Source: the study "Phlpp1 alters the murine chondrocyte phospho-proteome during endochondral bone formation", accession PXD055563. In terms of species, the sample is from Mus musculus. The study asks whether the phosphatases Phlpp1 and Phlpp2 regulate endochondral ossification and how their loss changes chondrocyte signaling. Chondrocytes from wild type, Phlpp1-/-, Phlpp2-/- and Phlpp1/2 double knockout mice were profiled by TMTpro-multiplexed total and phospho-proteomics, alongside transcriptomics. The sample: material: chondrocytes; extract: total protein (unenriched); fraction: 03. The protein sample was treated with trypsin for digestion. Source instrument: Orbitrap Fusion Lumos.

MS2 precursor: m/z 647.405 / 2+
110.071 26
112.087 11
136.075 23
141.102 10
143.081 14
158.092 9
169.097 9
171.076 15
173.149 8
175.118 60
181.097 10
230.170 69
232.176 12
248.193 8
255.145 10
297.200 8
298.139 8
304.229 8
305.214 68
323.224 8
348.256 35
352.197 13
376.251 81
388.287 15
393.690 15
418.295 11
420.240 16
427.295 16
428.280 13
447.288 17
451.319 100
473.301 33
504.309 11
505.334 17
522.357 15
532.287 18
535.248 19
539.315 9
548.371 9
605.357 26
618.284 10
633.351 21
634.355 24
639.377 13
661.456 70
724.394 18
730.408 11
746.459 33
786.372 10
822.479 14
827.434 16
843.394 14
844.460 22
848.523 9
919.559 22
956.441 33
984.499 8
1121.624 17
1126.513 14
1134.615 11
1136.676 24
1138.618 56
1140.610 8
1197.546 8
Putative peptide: [TMTpro]-AAGEPIK[TMTpro]
Estimated confidence: 95%
Lower-ranked matches: none found
Calculated mass: 1292.7949 Da | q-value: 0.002 | Precursor neutral mass: 1292.795 Da | Stretches of unproven order: none
Fragment ions:
305.214,cleaved tag
348.256,a1
376.251,b1
447.288,b2
451.319,y1
504.309,b3
605.357,a4
633.351,b4
661.456,y3
730.408,b5